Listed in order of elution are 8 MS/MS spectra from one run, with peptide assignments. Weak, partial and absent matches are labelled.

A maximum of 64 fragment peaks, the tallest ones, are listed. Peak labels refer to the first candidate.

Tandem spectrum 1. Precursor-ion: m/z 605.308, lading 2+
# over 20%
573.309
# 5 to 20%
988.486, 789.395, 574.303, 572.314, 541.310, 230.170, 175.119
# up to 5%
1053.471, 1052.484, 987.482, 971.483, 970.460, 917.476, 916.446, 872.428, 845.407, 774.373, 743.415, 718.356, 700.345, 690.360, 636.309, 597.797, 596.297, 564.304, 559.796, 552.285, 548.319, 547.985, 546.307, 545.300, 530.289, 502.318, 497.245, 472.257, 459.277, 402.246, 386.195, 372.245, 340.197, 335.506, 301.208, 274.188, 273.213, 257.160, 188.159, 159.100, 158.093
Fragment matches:
| m/z | ion |
|---|---|
| 158.093 | y1-NH3 |
| 175.119 | y1 |
| 230.170 | whole tag |
| 257.160 | y2-NH3 |
| 273.213 | a1 |
| 274.188 | y2 |
| 301.208 | b1 |
| 372.245 | b2 |
| 459.277 | b3 |
| 546.307 | a4 |
| 572.314 | y6-CH4SO |
| 573.309 | precursor-CH4SO^2+ |
| 574.303 | b4 |
| 636.309 | y6 |
| 690.360 | a6 |
| 700.345 | b6-H2O |
| 718.356 | b6 |
| 774.373 | y8-CH4SO |
| 789.395 | b7 |
| 845.407 | y9-CH4SO |
| 872.428 | b8-CH4SO |
Peptide matches:
- [+229.1629]-AASN[+0.9840]GSAM[+15.9949]VR	0.99
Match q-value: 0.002
Order not fixed by the main ion series: G5-S6

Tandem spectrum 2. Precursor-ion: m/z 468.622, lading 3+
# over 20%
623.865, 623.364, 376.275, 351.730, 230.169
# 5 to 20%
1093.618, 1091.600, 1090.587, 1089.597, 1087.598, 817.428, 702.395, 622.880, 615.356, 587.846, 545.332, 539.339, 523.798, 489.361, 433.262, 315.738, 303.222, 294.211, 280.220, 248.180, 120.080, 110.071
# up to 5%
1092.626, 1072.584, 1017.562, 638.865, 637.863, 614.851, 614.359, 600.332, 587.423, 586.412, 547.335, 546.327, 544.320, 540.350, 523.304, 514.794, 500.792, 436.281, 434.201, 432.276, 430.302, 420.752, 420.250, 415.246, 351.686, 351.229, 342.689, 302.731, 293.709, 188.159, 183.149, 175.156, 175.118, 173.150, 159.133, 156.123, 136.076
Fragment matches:
| m/z | ion |
|---|---|
| 230.169 | whole tag |
| 293.709 | y3^2+ |
| 294.211 | y3^2+ iso1 |
| 376.275 | y1 |
| 415.246 | b2 |
| 489.361 | y2 |
| 586.412 | y3 |
| 600.332 | b4 |
Peptide matches:
- [+229.1629]-GQQGTGGPLK[+229.1629] as its M+3 isotope	0.25

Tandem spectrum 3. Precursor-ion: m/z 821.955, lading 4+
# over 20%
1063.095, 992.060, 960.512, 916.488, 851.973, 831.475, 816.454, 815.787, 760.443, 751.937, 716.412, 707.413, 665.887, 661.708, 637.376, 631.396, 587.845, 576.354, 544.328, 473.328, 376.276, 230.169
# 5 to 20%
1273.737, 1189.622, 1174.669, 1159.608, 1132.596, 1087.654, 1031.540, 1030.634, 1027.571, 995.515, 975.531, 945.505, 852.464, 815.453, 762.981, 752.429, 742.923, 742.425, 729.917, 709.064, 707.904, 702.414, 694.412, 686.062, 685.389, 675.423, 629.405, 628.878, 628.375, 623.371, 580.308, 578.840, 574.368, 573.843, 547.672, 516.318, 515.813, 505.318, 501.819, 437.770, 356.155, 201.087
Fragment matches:
| m/z | ion |
|---|---|
| 230.169 | whole tag |
| 356.155 | internal PSGN |
| 376.276 | y1 |
| 505.318 | y2 |
| 576.354 | y3 |
| 580.308 | y9^2+ |
| 623.371 | b13^3+ |
| 629.405 | b5^2+ |
| 661.708 | b14^3+ |
| 675.423 | y4 |
| 685.389 | b15^3+ |
| 709.064 | b16^3+ |
| 762.981 | b8^2+ |
| 975.531 | y7 |
| 992.060 | b14^2+ |
| 1027.571 | b15^2+ |
| 1063.095 | b16^2+ |
| 1159.608 | y9 |
Peptide matches:
- [+229.1629]-K[+229.1629]SK[+229.1629]PEPAVN[+0.9840]GGGGDAAPSGNEVAEK[+229.1629] as its M+1 isotope	0.90
Order not fixed by the main ion series: K1-E5, P6-V8, N9-G13, P17-S18, G19-E21

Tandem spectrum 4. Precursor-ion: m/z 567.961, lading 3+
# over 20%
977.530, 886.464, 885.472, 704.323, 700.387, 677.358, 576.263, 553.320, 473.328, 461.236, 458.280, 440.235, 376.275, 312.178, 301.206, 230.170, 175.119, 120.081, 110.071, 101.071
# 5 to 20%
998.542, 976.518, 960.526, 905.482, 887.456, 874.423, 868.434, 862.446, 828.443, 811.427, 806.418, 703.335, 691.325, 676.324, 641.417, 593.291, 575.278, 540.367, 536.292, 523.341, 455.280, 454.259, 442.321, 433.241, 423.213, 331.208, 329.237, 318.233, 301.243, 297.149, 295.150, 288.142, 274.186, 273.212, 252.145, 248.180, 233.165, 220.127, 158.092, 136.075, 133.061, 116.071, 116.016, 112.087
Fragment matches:
| m/z | ion |
|---|---|
| 101.071 | immonium Q |
| 110.071 | immonium H |
| 112.087 | immonium R-NH3 |
| 120.081 | immonium F |
| 158.092 | y1-NH3 |
| 175.119 | y1 |
| 230.170 | whole tag |
| 273.212 | a1 |
| 295.150 | y2-NH3 |
| 301.206 | b1 |
| 312.178 | y2 |
| 423.213 | y3-NH3 |
| 433.241 | a2 |
| 440.235 | y3 |
| 461.236 | b2 |
| 536.292 | y4-NH3 |
| 553.320 | y4 |
| 576.263 | b3 |
| 676.324 | a4 |
| 700.387 | y5 |
| 704.323 | b4 |
| 811.427 | y6-NH3 |
| 828.443 | y6 |
| 868.434 | y7-NH3 |
| 874.423 | b6 |
| 885.472 | y7 |
| 998.542 | y8 |
Peptide matches:
- [+229.1629]-AC[+57.0215]N[+0.9840]QLGQFLQHR	0.95
Order not fixed by the main ion series: none

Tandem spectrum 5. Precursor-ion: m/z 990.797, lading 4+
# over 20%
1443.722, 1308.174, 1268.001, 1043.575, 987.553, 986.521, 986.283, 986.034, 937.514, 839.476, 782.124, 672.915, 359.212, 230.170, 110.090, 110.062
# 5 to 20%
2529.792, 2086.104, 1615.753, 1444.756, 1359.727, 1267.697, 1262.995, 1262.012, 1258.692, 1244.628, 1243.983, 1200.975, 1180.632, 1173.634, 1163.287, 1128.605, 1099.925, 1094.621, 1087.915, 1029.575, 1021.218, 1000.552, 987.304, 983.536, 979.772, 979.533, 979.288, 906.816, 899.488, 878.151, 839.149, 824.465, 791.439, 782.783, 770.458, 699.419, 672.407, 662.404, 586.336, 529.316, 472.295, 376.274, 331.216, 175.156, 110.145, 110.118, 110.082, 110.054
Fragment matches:
| m/z | ion |
|---|---|
| 230.170 | whole tag |
| 331.216 | a1 |
| 359.212 | b1 |
| 376.274 | y1 |
| 472.295 | b2 |
| 529.316 | b3 |
| 586.336 | b4 |
| 662.404 | y4 |
| 672.915 | y8^2+ |
| 699.419 | b5 |
| 770.458 | b6 |
| 782.124 | y15^3+ |
| 791.439 | y5 |
| 824.465 | y11^2+ |
| 839.476 | y17^3+ |
| 899.488 | b7 |
| 906.816 | y19^3+ |
| 937.514 | y13^2+ |
| 986.034 | precursor-H2O^4+ |
| 986.283 | precursor-NH3^4+ |
| 987.553 | y7 |
| 1000.552 | b8 |
| 1043.575 | b16^2+ |
| 1099.925 | b25^3+ |
| 1128.605 | b9 |
| 1163.287 | y27^3+ |
| 1200.975 | y28^3+ |
| 1258.692 | y17^2+ |
| 1308.174 | b21^2+ |
| 1359.727 | y19^2+ |
| 2086.104 | b16 |
Peptide matches:
- [+229.1629]-EIGGIAETQISDGDK[+229.1629]IPETSDK[+229.1629]PVESQAK[+229.1629] as its M+1 isotope	0.99
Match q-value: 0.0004
Order not fixed by the main ion series: S11-D12, G13-D14, K15-I16, P17-E18, T19-D21, P23-V24, S26-A28

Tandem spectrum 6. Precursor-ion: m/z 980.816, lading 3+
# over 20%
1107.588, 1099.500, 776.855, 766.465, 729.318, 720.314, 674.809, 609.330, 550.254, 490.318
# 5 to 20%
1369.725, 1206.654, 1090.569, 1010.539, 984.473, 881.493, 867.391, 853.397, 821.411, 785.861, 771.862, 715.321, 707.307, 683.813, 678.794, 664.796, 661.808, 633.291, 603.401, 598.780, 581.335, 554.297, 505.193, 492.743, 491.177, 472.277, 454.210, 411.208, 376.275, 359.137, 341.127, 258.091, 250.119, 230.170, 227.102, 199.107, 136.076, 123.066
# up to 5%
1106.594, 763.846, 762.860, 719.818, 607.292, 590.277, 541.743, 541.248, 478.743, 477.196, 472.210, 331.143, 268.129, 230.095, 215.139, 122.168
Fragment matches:
| m/z | ion |
|---|---|
| 136.076 | immonium Y |
| 199.107 | internal PE-CO |
| 215.139 | internal TL |
| 227.102 | internal PE |
| 230.095 | internal PC[+57.0215]-CO |
| 230.170 | whole tag |
| 258.091 | internal PC[+57.0215] |
| 341.127 | internal PC[+57.0215]T-H2O |
| 359.137 | internal PC[+57.0215]T |
| 376.275 | y1 |
| 411.208 | b5^2+ |
| 490.318 | y2 |
| 491.177 | internal PDYD |
| 492.743 | b6^2+ |
| 505.193 | internal PEDY |
| 541.248 | b7-H2O^2+ |
| 541.743 | b7-NH3^2+ |
| 550.254 | b7^2+ |
| 554.297 | y7^2+ |
| 581.335 | a3 |
| 598.780 | b8^2+ |
| 603.401 | y3 |
| 609.330 | b3 |
| 678.794 | b9^2+ |
| 720.314 | b10-H2O^2+ |
| 729.318 | b10^2+ |
| 766.465 | y4 |
| 776.855 | b11-H2O^2+ |
| 785.861 | b11^2+ |
| 821.411 | b5 |
| 867.391 | b12^2+ |
| 881.493 | y5 |
| 984.473 | b6 |
| 1010.539 | y6 |
| 1090.569 | y7-NH3 |
| 1099.500 | b7 |
| 1107.588 | y7 |
| 1206.654 | y8 |
| 1369.725 | y9 |
Peptide matches:
- [+229.1629]-QNHPDYDPC[+57.0215]TLYVPEDYLNK[+229.1629] as its M+1 isotope	0.99
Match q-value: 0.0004
Order not fixed by the main ion series: Q1-H3, P4-D5

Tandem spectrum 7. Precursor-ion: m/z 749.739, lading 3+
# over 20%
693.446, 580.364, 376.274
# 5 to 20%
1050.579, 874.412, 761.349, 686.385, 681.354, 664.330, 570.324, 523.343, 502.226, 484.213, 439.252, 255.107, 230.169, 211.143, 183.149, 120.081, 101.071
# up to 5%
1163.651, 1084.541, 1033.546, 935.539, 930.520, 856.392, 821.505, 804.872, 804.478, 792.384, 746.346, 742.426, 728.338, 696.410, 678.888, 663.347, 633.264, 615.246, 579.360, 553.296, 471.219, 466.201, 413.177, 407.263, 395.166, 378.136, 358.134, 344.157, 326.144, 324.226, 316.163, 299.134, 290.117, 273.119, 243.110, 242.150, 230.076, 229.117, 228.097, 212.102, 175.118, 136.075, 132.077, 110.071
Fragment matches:
| m/z | ion |
|---|---|
| 101.071 | a2 |
| 120.081 | immonium F |
| 183.149 | internal PL-CO |
| 211.143 | internal PL |
| 229.117 | internal LD |
| 230.076 | internal DN |
| 230.169 | whole tag |
| 242.150 | internal LQ |
| 243.110 | internal NQ |
| 255.107 | b4-H2O |
| 273.119 | b4 |
| 290.117 | internal SAM |
| 316.163 | a5 |
| 324.226 | internal PLL |
| 326.144 | b5-H2O |
| 344.157 | b5 |
| 358.134 | internal DNQ |
| 376.274 | y1 |
| 413.177 | b6-H2O |
| 439.252 | internal PLLD |
| 471.219 | internal LDNQ |
| 484.213 | b7-H2O |
| 502.226 | b7 |
| 523.343 | y2 |
| 553.296 | internal PLLDN |
| 580.364 | y3 |
| 633.264 | b8 |
| 678.888 | y10-NH3^2+ |
| 681.354 | internal PLLDNQ |
| 693.446 | y4 |
| 728.338 | b9-H2O |
| 742.426 | y11-H2O^2+ |
| 746.346 | b9 |
| 804.478 | y5-NH3 |
| 821.505 | y5 |
| 856.392 | b10-H2O |
| 874.412 | b10 |
| 935.539 | y6 |
| 1033.546 | y7-NH3 |
| 1050.579 | y7 |
| 1084.541 | b12 |
| 1163.651 | y8 |
Peptide matches:
- AGGSASAMLQPLLDNQIGFK[+229.1629]	0.99
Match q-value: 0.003
Order not fixed by the main ion series: A1-S4, S6-A7, P11-L12

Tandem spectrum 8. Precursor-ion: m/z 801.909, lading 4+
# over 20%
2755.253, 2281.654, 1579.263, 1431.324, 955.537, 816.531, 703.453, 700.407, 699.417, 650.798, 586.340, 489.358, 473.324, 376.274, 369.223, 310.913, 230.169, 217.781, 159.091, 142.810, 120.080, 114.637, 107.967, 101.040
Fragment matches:
| m/z | ion |
|---|---|
| 230.169 | whole tag |
| 376.274 | y1 |
| 489.358 | y2 |
| 586.340 | b3 |
| 699.417 | b4 |
| 703.453 | y4 |
| 816.531 | y5 |
| 955.537 | b6 |
Peptide matches:
- [+229.1629]-LQDIQQQC[+57.0215]DDNENNC[+57.0215]LGIIDVIK[+229.1629] as its M+1 isotope	0.90
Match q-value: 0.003
Order not fixed by the main ion series: L1-D3, Q7-I18, D20-V21

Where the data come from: The sample was sourced from Gallus gallus. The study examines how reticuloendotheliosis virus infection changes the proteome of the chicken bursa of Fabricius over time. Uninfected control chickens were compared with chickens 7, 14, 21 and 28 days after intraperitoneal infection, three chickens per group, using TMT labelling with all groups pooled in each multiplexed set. The sample: strain: specific-pathogen-free chicken; material: bursa of Fabricius; fraction: 8. The digestion used trypsin. Data were collected with HCD fragmentation on Q Exactive Plus.